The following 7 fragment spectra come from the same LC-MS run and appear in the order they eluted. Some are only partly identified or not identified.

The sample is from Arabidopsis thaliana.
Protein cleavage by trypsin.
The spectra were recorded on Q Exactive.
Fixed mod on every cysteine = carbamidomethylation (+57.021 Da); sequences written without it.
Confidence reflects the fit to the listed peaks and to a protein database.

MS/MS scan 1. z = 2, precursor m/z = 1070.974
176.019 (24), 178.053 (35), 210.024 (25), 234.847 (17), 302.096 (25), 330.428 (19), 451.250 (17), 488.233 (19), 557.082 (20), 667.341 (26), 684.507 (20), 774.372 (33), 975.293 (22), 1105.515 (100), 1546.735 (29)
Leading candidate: DGEYEPSEKPEPDTDYIR via the M+1 peak - uncertain, 60%
Observed mass: 2139.933 Da (M+1 peak)
Assigned peaks:
| m/z | ion |
|---|---|
| 1105.515 | y9 |
| 1546.735 | y13 |
| 667.341 | y5 |
| 302.096 | b3 |

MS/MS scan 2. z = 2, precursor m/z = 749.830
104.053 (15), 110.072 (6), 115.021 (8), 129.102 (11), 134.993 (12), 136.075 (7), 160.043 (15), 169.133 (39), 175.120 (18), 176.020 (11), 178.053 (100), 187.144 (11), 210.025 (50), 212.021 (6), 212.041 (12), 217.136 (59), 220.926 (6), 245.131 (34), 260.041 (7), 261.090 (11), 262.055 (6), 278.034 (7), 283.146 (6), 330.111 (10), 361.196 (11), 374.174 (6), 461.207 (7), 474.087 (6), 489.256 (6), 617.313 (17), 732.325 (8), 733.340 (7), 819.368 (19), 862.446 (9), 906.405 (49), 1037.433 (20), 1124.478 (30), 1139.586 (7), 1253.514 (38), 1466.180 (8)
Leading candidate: IMESMSSDQQWR via the M+1 peak - secure, 99%
Molecular formula: C61H96N18O22S2
Calculated monoisotopic mass: 1496.6388 Da
Observed mass: 1497.645 Da (M+1 peak)
Residues the ladder does not order: I1-M2, S7-D8
Assigned peaks:
| m/z | ion |
|---|---|
| 217.136 | a2 |
| 906.405 | y7 |
| 1253.514 | y10 |
| 245.131 | b2 |
| 1124.478 | y9 |
| 1037.433 | y8 |
| 819.368 | y6 |
| 175.120 | y1 |
| 617.313 | y4 |
| 104.053 | Imm-M |
| 261.090 | internal-ME |
| 361.196 | y2 |
| 461.207 | b4 |
| 374.174 | b3 |
| 489.256 | y3 |

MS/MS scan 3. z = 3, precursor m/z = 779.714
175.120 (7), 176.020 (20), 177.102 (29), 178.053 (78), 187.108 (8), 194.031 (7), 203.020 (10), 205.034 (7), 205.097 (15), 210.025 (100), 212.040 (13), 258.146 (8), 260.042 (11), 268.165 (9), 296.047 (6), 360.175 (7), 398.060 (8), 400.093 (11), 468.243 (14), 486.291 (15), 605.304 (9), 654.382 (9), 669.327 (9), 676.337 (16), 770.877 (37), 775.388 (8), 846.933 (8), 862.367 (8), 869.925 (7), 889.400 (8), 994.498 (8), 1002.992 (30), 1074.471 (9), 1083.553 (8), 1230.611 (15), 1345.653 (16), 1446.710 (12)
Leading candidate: GFQPGLYQTN(deam)GGGANVVAHGYTK - probable, 85%
Molecular formula: C104H153N29O33
Calculated monoisotopic mass: 2336.1186 Da
Source protein: Probable aquaporin PIP1-5 (PIP1-5, Q8LAA6)
Observed mass: 2336.120 Da
Residues the ladder does not order: G1-F2, P4-Q8, G11-V17, G20-K23
Assigned peaks:
| m/z | ion |
|---|---|
| 1002.992 | y20++ |
| 177.102 | a2 |
| 676.337 | y6 |
| 1345.653 | y14 |
| 1230.611 | y13 |
| 205.097 | b2 |
| 468.243 | y4 |
| 1446.710 | y15 |
| 605.304 | y5 |
| 268.165 | internal-PGL |
| 994.498 | y20-NH3++ |

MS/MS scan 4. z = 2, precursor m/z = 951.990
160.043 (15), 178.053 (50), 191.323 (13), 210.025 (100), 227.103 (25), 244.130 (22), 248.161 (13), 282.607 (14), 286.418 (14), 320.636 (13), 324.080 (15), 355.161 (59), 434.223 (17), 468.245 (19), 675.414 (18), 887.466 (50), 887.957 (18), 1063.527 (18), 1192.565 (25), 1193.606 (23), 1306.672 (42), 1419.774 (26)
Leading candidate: GAPEQIIELCDLKGETK via the M+2 peak - probable, 85%
Molecular formula: C81H137N21O29S
Calculated monoisotopic mass: 1899.9612 Da
Observed mass: 1901.965 Da (M+2 peak)
Residues the ladder does not order: G1-E4, Q5-I7, L9-D11, L12-K13, G14-E15, T16-K17
Assigned peaks:
| m/z | ion |
|---|---|
| 355.161 | b4 |
| 1192.565 | y10 |
| 468.245 | internal-PEQI |
| 1063.527 | y9 |
| 675.414 | y6 |
| 434.223 | y4 |
| 248.161 | y2 |

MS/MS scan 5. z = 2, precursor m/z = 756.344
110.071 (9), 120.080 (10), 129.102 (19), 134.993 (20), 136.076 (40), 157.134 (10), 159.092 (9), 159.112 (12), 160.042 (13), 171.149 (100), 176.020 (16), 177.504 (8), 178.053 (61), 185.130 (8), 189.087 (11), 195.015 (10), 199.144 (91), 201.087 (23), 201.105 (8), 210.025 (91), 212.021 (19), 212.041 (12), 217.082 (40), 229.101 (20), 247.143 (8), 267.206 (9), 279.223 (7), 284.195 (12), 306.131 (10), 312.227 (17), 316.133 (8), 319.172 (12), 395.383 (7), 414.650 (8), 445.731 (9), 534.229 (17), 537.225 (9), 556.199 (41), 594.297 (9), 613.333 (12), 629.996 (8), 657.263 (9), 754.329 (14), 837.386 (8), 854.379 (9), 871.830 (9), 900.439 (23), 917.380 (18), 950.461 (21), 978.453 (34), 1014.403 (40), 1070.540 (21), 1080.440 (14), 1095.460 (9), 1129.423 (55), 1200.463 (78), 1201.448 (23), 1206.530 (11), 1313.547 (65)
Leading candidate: no peptide assigned
Observed mass: 1510.673 Da

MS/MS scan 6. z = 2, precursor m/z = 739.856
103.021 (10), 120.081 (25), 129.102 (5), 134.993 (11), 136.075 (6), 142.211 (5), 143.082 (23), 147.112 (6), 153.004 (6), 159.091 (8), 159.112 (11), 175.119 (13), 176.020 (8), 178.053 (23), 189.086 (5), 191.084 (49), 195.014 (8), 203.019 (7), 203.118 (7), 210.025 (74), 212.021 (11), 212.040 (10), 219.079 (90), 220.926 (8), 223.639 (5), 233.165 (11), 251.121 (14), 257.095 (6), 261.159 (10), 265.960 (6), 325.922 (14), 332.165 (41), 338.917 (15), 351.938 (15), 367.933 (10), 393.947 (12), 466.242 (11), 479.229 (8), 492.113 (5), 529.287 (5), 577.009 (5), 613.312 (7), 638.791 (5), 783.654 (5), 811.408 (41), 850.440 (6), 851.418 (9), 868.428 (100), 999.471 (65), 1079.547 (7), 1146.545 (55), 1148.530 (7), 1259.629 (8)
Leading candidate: SMIFMGPTFYQR via the M+1 peak - secure, 99%
Molecular formula: C68H100N16O17S2
Calculated monoisotopic mass: 1476.6894 Da
Observed mass: 1477.697 Da (M+1 peak)
Residues the ladder does not order: S1-M2, P7-T8, Y10-Q11
Assigned peaks:
| m/z | ion |
|---|---|
| 868.428 | y7 |
| 219.079 | b2 |
| 999.471 | y8 |
| 1146.545 | y9 |
| 191.084 | a2 |
| 332.165 | b3 |
| 811.408 | y6 |
| 120.081 | Imm-F |
| 175.119 | y1 |
| 233.165 | internal-IF-CO |
| 466.242 | y3 |
| 261.159 | internal-IF |
| 851.418 | y7-NH3 |
| 1259.629 | y10 |
| 479.229 | b4 |
| 613.312 | y4 |
| 136.075 | Imm-Y |

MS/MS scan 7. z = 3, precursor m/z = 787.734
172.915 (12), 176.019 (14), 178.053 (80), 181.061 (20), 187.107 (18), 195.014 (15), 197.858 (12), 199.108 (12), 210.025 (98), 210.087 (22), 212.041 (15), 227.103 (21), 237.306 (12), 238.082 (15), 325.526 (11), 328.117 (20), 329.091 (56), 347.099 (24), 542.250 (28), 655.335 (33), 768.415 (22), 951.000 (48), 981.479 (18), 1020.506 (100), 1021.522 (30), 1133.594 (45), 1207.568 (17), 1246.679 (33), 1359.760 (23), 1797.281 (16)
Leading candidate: ECGLPDDTLLIIPEKFTENR via the M+1 peak - probable, 90%
Molecular formula: C103H166N26O35S
Calculated monoisotopic mass: 2359.1730 Da
Observed mass: 2360.180 Da (M+1 peak)
Residues the ladder does not order: E1-G3, P5-L9, P13-R20
Assigned peaks:
| m/z | ion |
|---|---|
| 1020.506 | y8 |
| 329.091 | b3-H2O |
| 951.000 | y16++ |
| 1133.594 | y9 |
| 1246.679 | y10 |
| 347.099 | b3 |
| 1359.760 | y11 |